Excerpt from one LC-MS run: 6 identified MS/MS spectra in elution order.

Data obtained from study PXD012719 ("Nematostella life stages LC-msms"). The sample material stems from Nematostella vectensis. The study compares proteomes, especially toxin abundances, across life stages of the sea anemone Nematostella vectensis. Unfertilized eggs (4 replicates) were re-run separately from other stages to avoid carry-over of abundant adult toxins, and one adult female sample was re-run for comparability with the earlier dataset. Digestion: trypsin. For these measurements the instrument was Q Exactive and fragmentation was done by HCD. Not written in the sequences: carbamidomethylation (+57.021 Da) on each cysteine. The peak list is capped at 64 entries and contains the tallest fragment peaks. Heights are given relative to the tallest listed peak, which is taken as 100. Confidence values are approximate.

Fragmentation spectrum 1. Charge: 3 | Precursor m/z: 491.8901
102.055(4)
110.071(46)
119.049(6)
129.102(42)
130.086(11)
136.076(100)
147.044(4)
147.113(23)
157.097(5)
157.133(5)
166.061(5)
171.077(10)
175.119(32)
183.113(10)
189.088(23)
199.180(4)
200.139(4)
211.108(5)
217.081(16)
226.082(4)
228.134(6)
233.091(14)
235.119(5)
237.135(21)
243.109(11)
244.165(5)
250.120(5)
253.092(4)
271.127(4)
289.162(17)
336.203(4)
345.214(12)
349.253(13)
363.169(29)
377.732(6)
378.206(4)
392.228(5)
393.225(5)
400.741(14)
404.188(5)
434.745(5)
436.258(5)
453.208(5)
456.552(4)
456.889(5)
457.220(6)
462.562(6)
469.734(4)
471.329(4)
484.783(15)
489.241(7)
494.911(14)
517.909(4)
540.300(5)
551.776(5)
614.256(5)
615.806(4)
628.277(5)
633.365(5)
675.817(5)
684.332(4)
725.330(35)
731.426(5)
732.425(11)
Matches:
#1 LNQNYDPSHDNR via the M+1 peak | 99%
Chemical formula: C60H89N21O23; Order not shown by the fragments: L1-N2, Q3-D6
What each peak is: imm. H = 110.071; imm. Y = 136.076; y1 = 175.119; a2 = 200.139; b2-17 = 211.108; b2 = 228.134; int NQ = 243.109; int HD = 253.092; y4^2 = 271.127; y2 = 289.162; y6^2 = 363.169; y3 = 404.188; b4-17 = 453.208; y10-18^2 = 614.256; y5 = 628.277; y6 = 725.330

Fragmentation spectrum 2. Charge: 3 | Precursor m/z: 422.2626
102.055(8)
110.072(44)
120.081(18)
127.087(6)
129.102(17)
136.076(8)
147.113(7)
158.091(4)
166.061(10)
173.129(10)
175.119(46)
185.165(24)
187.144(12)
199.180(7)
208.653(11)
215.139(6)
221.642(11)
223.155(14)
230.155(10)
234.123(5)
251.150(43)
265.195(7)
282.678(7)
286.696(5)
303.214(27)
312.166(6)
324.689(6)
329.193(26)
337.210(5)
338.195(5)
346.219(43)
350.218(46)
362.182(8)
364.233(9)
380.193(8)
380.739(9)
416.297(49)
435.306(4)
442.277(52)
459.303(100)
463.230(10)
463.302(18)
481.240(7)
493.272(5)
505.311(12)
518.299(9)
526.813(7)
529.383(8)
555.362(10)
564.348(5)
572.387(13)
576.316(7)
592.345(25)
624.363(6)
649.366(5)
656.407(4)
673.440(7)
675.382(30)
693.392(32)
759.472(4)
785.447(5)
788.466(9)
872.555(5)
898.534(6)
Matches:
#1 VIHLETLLK(carb)R | 90%
Chemical formula: C57H101N17O15; Order not shown by the fragments: V1-I2
What each peak is: imm. E = 102.055; imm. H = 110.072; y1-17 = 158.091; y1 = 175.119; a2 = 185.165; int TL-28 = 187.144; int TL = 215.139; y3-17^2 = 221.642; int IH-28 = 223.155; y3^2 = 230.155; int IH = 251.150; y4^2 = 286.696; y2-17 = 329.193; b6-18^2 = 338.195; y2 = 346.219; b3 = 350.218; int HLE-18 = 362.182; int IHL = 364.233; int HLE = 380.193; a4 = 435.306; y3-17 = 442.277; y3 = 459.303; b4 = 463.302; int HLET = 481.240; y8-17^2 = 518.299; y8^2 = 526.813; y4-17 = 555.362; a5 = 564.348; y4 = 572.387; b5 = 592.345; y5-17 = 656.407; y5 = 673.440; b6-18 = 675.382; b6 = 693.392; y6-17 = 785.447; b7-18 = 788.466; y7-17 = 898.534

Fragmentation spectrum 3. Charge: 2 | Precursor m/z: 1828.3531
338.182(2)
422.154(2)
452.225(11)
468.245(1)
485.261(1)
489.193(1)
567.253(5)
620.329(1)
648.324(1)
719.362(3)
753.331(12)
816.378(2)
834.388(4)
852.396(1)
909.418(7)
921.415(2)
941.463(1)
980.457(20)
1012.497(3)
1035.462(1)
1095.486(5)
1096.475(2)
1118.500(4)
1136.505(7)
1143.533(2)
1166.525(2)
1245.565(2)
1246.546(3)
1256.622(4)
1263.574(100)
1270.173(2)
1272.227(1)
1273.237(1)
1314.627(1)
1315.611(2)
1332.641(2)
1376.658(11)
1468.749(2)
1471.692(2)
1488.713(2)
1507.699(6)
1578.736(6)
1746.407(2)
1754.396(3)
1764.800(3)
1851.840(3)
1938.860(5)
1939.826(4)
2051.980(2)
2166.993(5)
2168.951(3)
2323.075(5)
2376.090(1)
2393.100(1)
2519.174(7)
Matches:
#1 LLEEYADSNTPVGVDLSSGEAMIPADAGVWDNYR via the M+1 peak | 99%
Chemical formula: C159H240N40O57S; Order not shown by the fragments: L1-E4, P11-V12, G13-V14, D15-L16, G19-E20, Y33-R34
What each peak is: y2 = 338.182; int EEY = 422.154; y3 = 452.225; int PVGVD = 468.245; b4 = 485.261; y4 = 567.253; a5 = 620.329; b5 = 648.324; b6 = 719.362; y5 = 753.331; b7-18 = 816.378; b7 = 834.388; y6 = 852.396; y7 = 909.418; b8 = 921.415; y8 = 980.457; b9 = 1035.462; y9 = 1095.486; b10-18 = 1118.500; b10 = 1136.505; y10 = 1166.525; y11-18 = 1245.565; y11-17 = 1246.546; y11 = 1263.574; b12-18 = 1314.627; b12-17 = 1315.611; b12 = 1332.641; y12 = 1376.658; b14-17 = 1471.692; b14 = 1488.713; y13 = 1507.699; y14 = 1578.736; y16 = 1764.800; y17 = 1851.840; y18 = 1938.860; y20 = 2166.993; y22 = 2323.075; y24 = 2519.174

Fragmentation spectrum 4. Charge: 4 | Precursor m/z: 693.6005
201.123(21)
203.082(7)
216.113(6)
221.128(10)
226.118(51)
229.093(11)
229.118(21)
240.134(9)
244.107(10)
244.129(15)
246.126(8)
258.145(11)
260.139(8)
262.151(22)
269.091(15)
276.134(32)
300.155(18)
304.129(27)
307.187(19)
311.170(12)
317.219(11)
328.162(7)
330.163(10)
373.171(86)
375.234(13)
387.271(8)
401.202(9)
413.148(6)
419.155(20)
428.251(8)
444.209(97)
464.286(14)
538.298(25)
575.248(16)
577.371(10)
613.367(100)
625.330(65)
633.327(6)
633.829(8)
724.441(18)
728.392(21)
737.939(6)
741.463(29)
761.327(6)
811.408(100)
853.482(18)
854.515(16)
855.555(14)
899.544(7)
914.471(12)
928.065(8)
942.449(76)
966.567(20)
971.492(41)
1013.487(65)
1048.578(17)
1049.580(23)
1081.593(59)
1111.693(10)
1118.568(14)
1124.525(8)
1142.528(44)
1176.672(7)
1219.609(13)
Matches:
#1 GISAVDPSQSPLGWGVTFGWDPELVR via the M+1 peak | 90%
Chemical formula: C127H188N32O38; Order not shown by the fragments: G1-S3, A4-V5, D6-S10, P11-V16, P22-E23, L24-R26
What each peak is: b3-18 = 240.134; b3 = 258.145; y5^2 = 307.187; b4-18 = 311.170; int SAVD = 373.171; y3 = 387.271; b5 = 428.251; y5 = 613.367; y6 = 728.392; y7 = 914.471; b10 = 942.449; y8 = 971.492; y9 = 1118.568; y10 = 1219.609

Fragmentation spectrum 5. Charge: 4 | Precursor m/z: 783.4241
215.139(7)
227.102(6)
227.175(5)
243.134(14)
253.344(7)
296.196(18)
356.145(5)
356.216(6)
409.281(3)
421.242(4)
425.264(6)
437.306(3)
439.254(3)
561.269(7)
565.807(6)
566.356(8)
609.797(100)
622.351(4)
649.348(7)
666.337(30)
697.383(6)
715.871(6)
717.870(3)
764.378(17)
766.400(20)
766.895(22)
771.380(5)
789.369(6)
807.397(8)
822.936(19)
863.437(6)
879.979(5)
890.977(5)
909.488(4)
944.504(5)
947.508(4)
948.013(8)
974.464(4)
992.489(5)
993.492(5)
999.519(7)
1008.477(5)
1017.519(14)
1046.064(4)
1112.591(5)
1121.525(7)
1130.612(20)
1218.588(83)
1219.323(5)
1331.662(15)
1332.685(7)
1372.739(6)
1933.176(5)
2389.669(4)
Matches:
#1 FGSSVESLPLLLELLTVLPEEVDSHHLR via the M+1 peak | 99%
Chemical formula: C142H229N35O44; Order not shown by the fragments: F1-L8, P9-L10, L12-E13, S24-H25, H26-R28
What each peak is: int LT = 215.139; int PE = 227.102; int LL = 227.175; int LE = 243.134; int PEE = 356.145; int LLE = 356.216; y3 = 425.264; int VLPE = 439.254; y9^2 = 561.269; int PLLLE = 566.356; y10^2 = 609.797; y5 = 649.348; y11^2 = 666.337; y12^2 = 715.871; y6 = 764.378; y13^2 = 766.400; y13^2 M+1 = 766.895; b8-18 = 789.369; b8 = 807.397; y14^2 = 822.936; y7 = 863.437; y8-18 = 974.464; y8 = 992.489; y8 M+1 = 993.492; b10-18 = 999.519; b10 = 1017.519; b11-18 = 1112.591; y9 = 1121.525; b11 = 1130.612; y10 = 1218.588; y11 = 1331.662; b13 = 1372.739

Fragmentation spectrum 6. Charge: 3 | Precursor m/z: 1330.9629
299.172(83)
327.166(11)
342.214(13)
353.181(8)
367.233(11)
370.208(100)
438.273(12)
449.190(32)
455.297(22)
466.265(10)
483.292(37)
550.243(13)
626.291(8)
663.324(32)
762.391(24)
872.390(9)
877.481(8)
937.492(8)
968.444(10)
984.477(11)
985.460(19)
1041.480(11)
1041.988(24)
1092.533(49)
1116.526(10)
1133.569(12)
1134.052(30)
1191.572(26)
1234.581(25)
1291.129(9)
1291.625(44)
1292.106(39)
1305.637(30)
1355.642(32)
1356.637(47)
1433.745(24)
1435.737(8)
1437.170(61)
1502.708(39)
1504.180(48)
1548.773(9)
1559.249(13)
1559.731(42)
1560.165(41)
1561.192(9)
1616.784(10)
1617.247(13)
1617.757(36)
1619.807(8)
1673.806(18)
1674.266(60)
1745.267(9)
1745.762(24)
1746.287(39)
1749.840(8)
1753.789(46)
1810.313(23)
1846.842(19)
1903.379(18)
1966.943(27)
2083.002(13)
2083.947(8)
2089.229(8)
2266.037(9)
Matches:
#1 ALNALCNDLMYELSDALDAFEADKNVGCIVLTGCGR via the M+2 peak | 99%
Chemical formula: C168H270N46O58S4; Order not shown by the fragments: A1-N3, N7-D8, S14-D15, A16-L17, A19-E21, N25-V26, G27-I29, G33-R36
What each peak is: b3 = 299.172; a4 = 342.214; b4-17 = 353.181; b4 = 370.208; y4 = 449.190; a5 = 455.297; b5-17 = 466.265; b5 = 483.292; y5 = 550.243; b6-17 = 626.291; y6 = 663.324; y7 = 762.391; b8 = 872.390; b9-17 = 968.444; b9 = 985.460; y19^2 = 1041.480; y19^2 M+1 = 1041.988; y10 = 1092.533; b10 = 1116.526; y21^2 = 1133.569; y23^2 = 1234.581; y24^2 = 1291.129; y24^2 M+1 = 1291.625; y12 = 1305.637; y25^2 = 1355.642; y13 = 1433.745; y26^2 = 1437.170; y27^2 = 1502.708; y14 = 1548.773; y28^2 = 1559.249; y15 = 1619.807; y30^2 = 1673.806; y31-17^2 = 1745.267; y31-17^2 M+1 = 1745.762; y31^2 = 1753.789; y32^2 = 1810.313; y18 = 1966.943